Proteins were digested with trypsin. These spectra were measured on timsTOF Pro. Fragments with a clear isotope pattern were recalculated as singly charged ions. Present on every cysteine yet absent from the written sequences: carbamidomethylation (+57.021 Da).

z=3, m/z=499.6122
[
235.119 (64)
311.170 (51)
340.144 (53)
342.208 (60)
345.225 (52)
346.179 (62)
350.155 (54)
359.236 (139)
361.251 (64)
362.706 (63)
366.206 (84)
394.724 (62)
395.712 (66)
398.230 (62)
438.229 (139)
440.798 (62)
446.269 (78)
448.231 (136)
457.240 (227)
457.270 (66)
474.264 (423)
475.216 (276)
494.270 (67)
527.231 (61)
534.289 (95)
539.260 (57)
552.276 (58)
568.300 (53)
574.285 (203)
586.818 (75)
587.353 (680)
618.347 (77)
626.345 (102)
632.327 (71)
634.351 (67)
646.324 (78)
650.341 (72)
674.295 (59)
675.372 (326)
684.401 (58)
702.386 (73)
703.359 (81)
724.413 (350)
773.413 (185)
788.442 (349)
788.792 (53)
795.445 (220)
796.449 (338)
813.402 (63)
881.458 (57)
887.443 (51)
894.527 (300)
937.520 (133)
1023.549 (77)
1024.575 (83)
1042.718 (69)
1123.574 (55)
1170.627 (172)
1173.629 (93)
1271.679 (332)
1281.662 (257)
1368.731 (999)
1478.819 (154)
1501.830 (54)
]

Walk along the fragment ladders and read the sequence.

The neutral mass of the precursor (m/z 499.6122, 3+) is 1495.815 Da.

y ladder (C-terminus first), start = water + proton (19.018):
y 359.236: +340.218 = a stretch of undetermined residues
y 587.353: +228.117 = a gap consistent with D + L/I, or E + V
y 724.413: +137.060 = H
y 795.445: +71.032 = A
y 894.527: +99.082 = V
y 1170.627: +276.100 = a gap consistent with E + F
y 1271.679: +101.052 = T
y 1368.731: +97.052 = P
MH+ - last y ion: 128.09 = K

In the b series, reading runs from the N-terminus and begins at a proton (1.007):
b 474.264: +473.257 = a stretch of undetermined residues
b 702.386: +228.122 = a gap consistent with D + L/I, or E + V
b 773.413: +71.027 = A
b 1023.549: +250.136 = a gap consistent with H + L/I

The complement of y 1170.627 lies 147.06 from b 474.264: F
The complement of y 894.527 lies 129.04 from b 474.264: E
The complement of y 587.353 lies 113.07 from b 1023.549: L/I
The complement of y 359.236 lies 115.04 from b 1023.549: D

Partial sequence: KPTFEVAHLD(340.218 Da). L is written for L/I.

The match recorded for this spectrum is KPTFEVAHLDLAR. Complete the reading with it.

- LAR: calculated 340.222, observed 340.218
Total: 1495.815 Da calculated, 1495.815 Da from the precursor.

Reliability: 99%
Interpreted peaks: 359.236: y(3) | 587.353: y(5) | 724.413: y(6) | 362.706: y(6)(2+) | 795.445: y(7) | 398.230: y(7)(2+) | 894.527: y(8) | 1170.627: y(10) | 1271.679: y(11) | 1368.731: y(12) | 474.264: b(4) | 702.386: b(6) | 773.413: b(7) | 1023.549: b(9) | 626.345: b(11)(2+) | 342.208: y(3)-NH3 | 457.240: b(4)-NH3 | 346.179: internal PTF | 574.285: internal PTFEV